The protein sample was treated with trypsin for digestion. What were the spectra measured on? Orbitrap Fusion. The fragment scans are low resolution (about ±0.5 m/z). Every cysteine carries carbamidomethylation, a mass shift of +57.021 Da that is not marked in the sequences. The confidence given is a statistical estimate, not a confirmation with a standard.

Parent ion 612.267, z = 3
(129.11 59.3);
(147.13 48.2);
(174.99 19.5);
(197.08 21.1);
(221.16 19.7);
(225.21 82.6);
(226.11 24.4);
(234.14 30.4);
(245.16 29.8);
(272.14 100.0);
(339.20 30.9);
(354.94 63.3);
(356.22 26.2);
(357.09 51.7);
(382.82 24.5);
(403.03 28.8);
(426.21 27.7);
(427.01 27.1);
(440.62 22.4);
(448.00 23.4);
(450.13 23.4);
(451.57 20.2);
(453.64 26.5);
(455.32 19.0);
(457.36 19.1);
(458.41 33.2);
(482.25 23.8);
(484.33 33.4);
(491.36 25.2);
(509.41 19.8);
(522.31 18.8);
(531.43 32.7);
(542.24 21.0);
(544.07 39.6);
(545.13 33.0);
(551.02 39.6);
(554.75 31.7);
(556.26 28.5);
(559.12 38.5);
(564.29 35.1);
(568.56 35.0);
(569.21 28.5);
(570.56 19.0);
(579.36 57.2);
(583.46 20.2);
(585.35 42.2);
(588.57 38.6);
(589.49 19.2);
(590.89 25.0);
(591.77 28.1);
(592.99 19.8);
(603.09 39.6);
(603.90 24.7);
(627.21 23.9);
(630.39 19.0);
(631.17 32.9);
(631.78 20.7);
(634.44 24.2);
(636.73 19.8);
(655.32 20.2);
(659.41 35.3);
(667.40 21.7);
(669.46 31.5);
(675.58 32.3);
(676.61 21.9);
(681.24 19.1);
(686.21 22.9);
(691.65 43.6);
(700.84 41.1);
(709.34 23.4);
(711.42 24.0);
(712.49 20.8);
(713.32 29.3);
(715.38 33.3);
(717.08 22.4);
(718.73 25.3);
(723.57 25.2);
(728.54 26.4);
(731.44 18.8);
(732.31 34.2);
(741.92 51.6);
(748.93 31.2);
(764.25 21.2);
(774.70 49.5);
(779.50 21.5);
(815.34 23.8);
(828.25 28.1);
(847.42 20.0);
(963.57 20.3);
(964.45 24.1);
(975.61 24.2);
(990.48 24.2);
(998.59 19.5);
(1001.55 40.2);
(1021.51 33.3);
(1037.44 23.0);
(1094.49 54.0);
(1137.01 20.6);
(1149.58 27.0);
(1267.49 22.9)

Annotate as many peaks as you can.
147.13	y1
634.44	y5
828.25	y7
975.61	y8
354.94	y9+++
1149.58	y10
675.58	y12++
748.93	y13++
225.21	b2
339.20	b3
686.21	b6
732.31	b13++
129.11	y1-H2O
723.57	b13-H2O++

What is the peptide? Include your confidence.
SHNFTVSSM[Oxidation]HGDM[Oxidation]PQK
How sure: almost certain

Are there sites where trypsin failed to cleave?
No, none.